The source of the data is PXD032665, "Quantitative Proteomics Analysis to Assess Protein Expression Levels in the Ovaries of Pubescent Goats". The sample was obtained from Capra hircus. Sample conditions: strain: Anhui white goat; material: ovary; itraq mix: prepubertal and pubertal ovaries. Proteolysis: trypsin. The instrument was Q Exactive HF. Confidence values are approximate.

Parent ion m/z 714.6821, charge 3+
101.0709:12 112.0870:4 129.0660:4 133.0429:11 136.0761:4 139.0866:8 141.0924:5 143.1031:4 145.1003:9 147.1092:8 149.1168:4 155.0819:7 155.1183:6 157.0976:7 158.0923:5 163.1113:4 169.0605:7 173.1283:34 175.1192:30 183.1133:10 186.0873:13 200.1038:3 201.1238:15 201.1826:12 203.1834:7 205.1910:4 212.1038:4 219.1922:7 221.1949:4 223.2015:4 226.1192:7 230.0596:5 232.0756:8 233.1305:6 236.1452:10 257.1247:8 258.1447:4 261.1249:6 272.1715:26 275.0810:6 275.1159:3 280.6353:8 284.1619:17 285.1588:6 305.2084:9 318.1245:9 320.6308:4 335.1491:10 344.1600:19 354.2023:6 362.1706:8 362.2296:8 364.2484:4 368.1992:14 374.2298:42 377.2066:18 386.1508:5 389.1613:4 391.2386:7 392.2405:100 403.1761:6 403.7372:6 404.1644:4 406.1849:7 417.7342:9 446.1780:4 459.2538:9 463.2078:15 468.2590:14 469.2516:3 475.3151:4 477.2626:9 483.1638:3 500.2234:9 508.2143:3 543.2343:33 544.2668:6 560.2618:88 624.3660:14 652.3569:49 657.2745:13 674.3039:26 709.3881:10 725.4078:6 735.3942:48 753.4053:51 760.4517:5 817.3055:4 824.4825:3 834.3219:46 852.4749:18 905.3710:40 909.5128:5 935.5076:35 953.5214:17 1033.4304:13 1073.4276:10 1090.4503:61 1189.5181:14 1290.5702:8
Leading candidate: (+304.21)-SPYTVTVGQAC(+57.02)NPGAC(+57.02)R
Confidence: very strong, 99%
Modifications: an iTRAQ 8-plex tag on the N-terminus, carbamidomethylation on C11 and carbamidomethylation on C16; Calculated monoisotopic mass: 2141.0301 Da; Error: -2.6 ppm; Backbone bonds with an ion: 15 of 16; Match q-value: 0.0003; From protein: Filamin A (FLNA, A0A452E7C9); Residues: 468-484; Observed mass: 2141.024 Da
Fragment assignments: 101.0709: Imm-Q; 112.0870: Imm-R-NH3; 129.0660: internal GA; 133.0429: Imm-C(cam); 136.0761: Imm-Y; 155.0819: internal PG; 157.0976: internal VG; 158.0923: y1-NH3+; 173.1283: internal TV-CO; 175.1192: y1+; 183.1133: internal TV-H2O; 186.0873: internal GQ; 200.1038: internal QA; 201.1238: internal TV; 212.1038: internal NP; 226.1192: internal PGA; 232.0756: internal AC(+57.02); 233.1305: internal PY-CO; 257.1247: internal GQA; 258.1447: internal TVG; 261.1249: internal PY; 275.0810: internal C(+57.02)N; 280.6353: y5++; 318.1245: y2-NH3+; 335.1491: y2+; 344.1600: internal PYT-H2O; 362.1706: internal PYT; 364.2484: a1+; 386.1508: internal PGAC(+57.02); 389.1613: y3-NH3+; 392.2405: b1+; 406.1849: y3+; 446.1780: y4-NH3+; 463.2078: y4+; 543.2343: y5-NH3+; 560.2618: y5+; 624.3660: a3+; 652.3569: b3+; 657.2745: y6-NH3+; 674.3039: y6+; 725.4078: a4+; 735.3942: b4-H2O+; 753.4053: b4+; 817.3055: y7-NH3+; 824.4825: a5+; 834.3219: y7+; 852.4749: b5+; 905.3710: y8+; 935.5076: b6-H2O+; 953.5214: b6+; 1033.4304: y9+; 1073.4276: y10-NH3+; 1090.4503: y10+; 1189.5181: y11+; 1290.5702: y12+